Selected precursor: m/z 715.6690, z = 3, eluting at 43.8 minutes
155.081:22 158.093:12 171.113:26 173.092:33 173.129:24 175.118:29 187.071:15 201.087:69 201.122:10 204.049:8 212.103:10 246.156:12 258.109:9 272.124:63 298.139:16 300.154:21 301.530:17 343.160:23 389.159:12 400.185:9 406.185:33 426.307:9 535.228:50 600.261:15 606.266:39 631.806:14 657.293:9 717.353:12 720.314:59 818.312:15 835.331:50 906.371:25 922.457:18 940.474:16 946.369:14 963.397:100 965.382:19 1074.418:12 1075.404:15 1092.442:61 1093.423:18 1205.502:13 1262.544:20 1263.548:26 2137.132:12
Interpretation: AEAAAGELGLGIEGADNAEC[+57.0215]AR
Posterior probability: 0.99
Alternatives: none found
Modified residues: carbamidomethylation on C20
Calculated monoisotopic mass: 2143.9804 Da
Matched intensity: 81%
Cleavages seen: 16 of 21
Neutral mass: 2143.985 Da
Order taken from the database: A1-E2, A5-E7, L8-L10
Fragment assignments: 963.40: y9, 201.09: b2, 272.12: b3, 1092.44: y10, 720.31: y6, 835.33: y7, 535.23: y4, 606.27: y5, 173.09: a2, 406.19: y3, 175.12: y1, 1263.55: y12 13C, 171.11: int(LG), 906.37: y8, 343.16: b4, 300.15: int(GEL), 1262.54: y12, 922.46: b11-H2O, 940.47: b11, 1075.40: y10-NH3, 187.07: int(GE), 600.26: b7, 818.31: y7-NH3, 946.37: y9-NH3, 1205.50: y11, 389.16: y3-NH3, 1074.42: y10-H2O, 246.16: y2, 158.09: y1-NH3, 258.11: int(AGE)

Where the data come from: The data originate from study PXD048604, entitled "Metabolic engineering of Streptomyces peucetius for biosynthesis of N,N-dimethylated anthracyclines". The sample material stems from Streptomyces peucetius subsp. caesius. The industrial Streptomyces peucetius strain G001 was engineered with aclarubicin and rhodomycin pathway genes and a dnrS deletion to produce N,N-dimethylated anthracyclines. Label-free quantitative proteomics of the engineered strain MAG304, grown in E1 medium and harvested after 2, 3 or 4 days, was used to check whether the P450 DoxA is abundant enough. For digestion, trypsin was used. How were the spectra acquired? On Q Exactive HF, using HCD.